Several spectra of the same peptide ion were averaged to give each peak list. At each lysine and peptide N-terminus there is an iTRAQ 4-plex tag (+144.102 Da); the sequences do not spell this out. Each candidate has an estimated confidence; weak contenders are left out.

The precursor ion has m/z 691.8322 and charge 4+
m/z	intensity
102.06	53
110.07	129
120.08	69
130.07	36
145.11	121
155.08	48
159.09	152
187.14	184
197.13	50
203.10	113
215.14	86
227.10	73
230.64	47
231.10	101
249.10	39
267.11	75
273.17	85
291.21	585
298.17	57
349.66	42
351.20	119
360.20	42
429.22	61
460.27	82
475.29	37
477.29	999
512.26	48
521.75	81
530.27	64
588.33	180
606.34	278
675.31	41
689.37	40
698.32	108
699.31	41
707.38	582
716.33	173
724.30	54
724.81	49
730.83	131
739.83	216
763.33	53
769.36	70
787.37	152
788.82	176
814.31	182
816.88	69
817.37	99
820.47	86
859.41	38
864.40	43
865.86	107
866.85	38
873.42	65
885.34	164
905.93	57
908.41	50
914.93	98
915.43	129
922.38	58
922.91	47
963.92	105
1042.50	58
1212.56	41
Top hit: QSS(ph)TADAPEAQHEPGITITEWK (likely, 80%); else QSST(ph)ADAPEAQHEPGITITEWK (long shot, 10%); else QS(ph)STADAPEAQHEPGITITEWK (long shot, 5%)
Source protein: Phosphorylase b kinase regulatory subunit beta (Phkb, Q7TSH2); Residues: 691-712
Fragment assignments (first sequence):
immonium E 102.06
immonium H 110.07
tag ion 145.11
int(PG) 155.08
immonium W 159.09
int(IT-CO) 187.14
int(IT-H2O) 197.13
int(TE-CO) 203.10
int(IT) 215.14
int(PE) 227.10
y2-NH3++ 230.64
int(TE) 231.10
int(HE-H2O) 249.10
int(HE) 267.11
b1 273.17
y1 291.21
b2 360.20
b3-H3PO4 429.22
y2-NH3 460.27
y2 477.29
b4-H3PO4 530.27
y3-H2O 588.33
y3 606.34
b12-H3PO4++ 675.31
y4-H2O 689.37
y4 707.38
b6-H3PO4 716.33
b12++ 724.30
b12++ M+1 724.81
b13-H3PO4++ 739.83
b7-H3PO4 787.37
b13++ 788.82
b6 814.31
b15-H3PO4++ 816.88
b15-H3PO4++ M+1 817.37
y5 820.47
b15++ 865.86
b16-H3PO4++ 873.42
b7 885.34
b17-H2O++ 963.92
b11-H3PO4 1212.56

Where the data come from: organism=Mus musculus. Fragmented using HCD.